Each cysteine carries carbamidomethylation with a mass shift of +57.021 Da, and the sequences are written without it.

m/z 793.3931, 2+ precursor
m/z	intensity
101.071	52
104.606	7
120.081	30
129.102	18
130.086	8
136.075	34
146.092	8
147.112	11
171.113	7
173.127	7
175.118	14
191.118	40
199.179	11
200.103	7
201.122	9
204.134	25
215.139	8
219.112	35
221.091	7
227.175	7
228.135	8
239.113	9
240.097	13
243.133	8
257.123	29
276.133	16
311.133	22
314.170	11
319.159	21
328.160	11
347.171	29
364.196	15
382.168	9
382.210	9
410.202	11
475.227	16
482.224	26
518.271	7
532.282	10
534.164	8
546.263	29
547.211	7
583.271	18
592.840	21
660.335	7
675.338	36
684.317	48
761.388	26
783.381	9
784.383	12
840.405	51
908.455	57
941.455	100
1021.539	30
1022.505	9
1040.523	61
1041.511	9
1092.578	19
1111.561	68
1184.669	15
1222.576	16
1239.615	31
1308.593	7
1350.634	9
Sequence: AFQQAVTGVTTYDGK
Reliability: almost certain, 99%
Runners-up: none found
PTMs: none | Monoisotopic mass: 1584.7784 Da | Error: -4.2 ppm | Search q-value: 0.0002 | Precursor neutral mass: 1584.772 Da
Identified fragments:
101.071 → imm(Q)
120.081 → imm(F)
129.102 → y1-H2O
130.086 → y1-NH3
136.075 → imm(Y)
147.112 → y1
171.113 → int(AV)
173.127 → int(VT-CO)
191.118 → a2
200.103 → int(QA)
201.122 → int(VT)
204.134 → y2
219.112 → b2
257.123 → int(QQ)
276.133 → int(FQ)
319.159 → y3
328.160 → int(QQA)
347.171 → b3
475.227 → b4
482.224 → y4
518.271 → a5
546.263 → b5
583.271 → y5
675.338 → y13-H2O^2
684.317 → y6
783.381 → y7
784.383 → parent-H2O^2
840.405 → y8
941.455 → y9
1022.505 → y10-H2O
1040.523 → y10
1111.561 → y11
1222.576 → y12-NH3
1239.615 → y12
1350.634 → y13-NH3

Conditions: The sample was prepared from Marchantia polymorpha. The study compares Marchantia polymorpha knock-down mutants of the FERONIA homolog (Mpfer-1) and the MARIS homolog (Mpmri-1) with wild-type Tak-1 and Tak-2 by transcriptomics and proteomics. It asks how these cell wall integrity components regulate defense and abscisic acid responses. Sample conditions: run type: fraction series; material: thallus with rhizoids; pooled conditions: Tak-1, Tak-2, Mpfer-1, Mpmri-1; extract: strong cation exchange fractionation; fraction: SCX fraction 5. Proteolysis: trypsin. How were the spectra acquired? On Q Exactive Plus, using HCD.